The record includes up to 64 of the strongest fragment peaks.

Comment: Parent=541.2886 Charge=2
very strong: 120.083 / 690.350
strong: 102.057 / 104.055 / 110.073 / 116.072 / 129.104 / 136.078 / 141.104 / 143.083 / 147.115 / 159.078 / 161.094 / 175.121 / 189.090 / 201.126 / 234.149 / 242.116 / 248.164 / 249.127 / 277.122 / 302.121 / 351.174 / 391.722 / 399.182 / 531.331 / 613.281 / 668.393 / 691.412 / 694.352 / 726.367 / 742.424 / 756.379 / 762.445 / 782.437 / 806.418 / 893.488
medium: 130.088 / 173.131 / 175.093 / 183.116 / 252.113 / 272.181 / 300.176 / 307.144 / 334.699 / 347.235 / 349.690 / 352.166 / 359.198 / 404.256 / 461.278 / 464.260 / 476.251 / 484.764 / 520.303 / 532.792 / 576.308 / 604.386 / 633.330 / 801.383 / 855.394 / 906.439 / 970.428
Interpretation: STMASSLAVSK, near certain
Elemental formula: C44H80N12O17S | Monoisotopic mass: 1080.5485 Da | Mass error: +13.1 ppm | Bond coverage: 6 of 10 | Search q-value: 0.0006
Assignments: 104.055: M immonium, 129.104: y1-H2O, 130.088: y1-NH3, 147.115: y1, 161.094: a2, 189.090: b2, 234.149: y2, 302.121: b3-H2O, 359.198: int. ASSL, 404.256: y4, 691.412: y7, 762.445: y8, 893.488: y9

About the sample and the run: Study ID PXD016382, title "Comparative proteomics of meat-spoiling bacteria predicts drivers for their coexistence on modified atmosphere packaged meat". Recorded for this sample: material: bacterial cells; medium: meat simulation medium; time: exponential growth phase. Proteolysis was carried out with trypsin. Recorded with HCD fragmentation (instrument: Q Exactive HF-X).